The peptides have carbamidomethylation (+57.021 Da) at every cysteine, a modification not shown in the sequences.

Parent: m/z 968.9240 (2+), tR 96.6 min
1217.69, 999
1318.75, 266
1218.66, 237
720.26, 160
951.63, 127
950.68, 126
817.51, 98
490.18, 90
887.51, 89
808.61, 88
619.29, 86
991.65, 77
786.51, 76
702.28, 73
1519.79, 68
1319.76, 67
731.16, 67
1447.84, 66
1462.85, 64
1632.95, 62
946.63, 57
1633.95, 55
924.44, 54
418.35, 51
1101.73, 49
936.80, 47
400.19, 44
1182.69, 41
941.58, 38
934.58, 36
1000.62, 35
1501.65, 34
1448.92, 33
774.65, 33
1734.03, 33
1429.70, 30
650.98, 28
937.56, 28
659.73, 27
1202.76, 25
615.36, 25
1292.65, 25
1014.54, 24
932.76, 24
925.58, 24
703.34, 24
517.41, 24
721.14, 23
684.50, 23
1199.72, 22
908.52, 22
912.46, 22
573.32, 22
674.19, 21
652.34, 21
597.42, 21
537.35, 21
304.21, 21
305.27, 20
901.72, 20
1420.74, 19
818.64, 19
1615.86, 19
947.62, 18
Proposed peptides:
1. CE(me)WETPEGCEQVLTGK, 90%
Calculated monoisotopic mass: 1935.8343 Da | Error: -0.4 ppm | Explained intensity: 69% | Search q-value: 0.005 | Protein: C4b-binding protein alpha chain (C4BPA, P04003) | Neutral mass: 1935.833 Da
Ion assignments: 304.21 is b2; 418.35 is y4; 490.18 is b3; 517.41 is y5; 619.29 is b4; 702.28 is b5-H2O; 703.34 is b5-H2O iso1; 720.26 is b5; 721.14 is b5 iso1; 774.65 is y7; 808.61 is y14-H2O²⁺; 817.51 is b6; 818.64 is b6 iso1; 934.58 is y8; 946.63 is b7; 947.62 is b7 iso1; 991.65 is y9; 1199.72 is y11-H2O; 1217.69 is y11; 1218.66 is y11 iso1; 1292.65 is b10; 1318.75 is y12; 1319.76 is y12 iso1; 1420.74 is b11; 1429.70 is y13-H2O; 1447.84 is y13; 1448.92 is y13 iso1; 1501.65 is b12-H2O; 1519.79 is b12; 1632.95 is b13; 1734.03 is b14

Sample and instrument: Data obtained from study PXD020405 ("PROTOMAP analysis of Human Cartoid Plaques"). Derived from Homo sapiens. Experimental condition: material: carotid atherosclerotic plaque tissue; clinical group: carotid atherosclerosis; method: SDS-PAGE in-gel tryptic digest, label-free LC-MS/MS; fraction: gel band 7. The protease used was trypsin. Precursors were fragmented using CID. Fragments were measured at unit resolution, so match them within 0.5 m/z.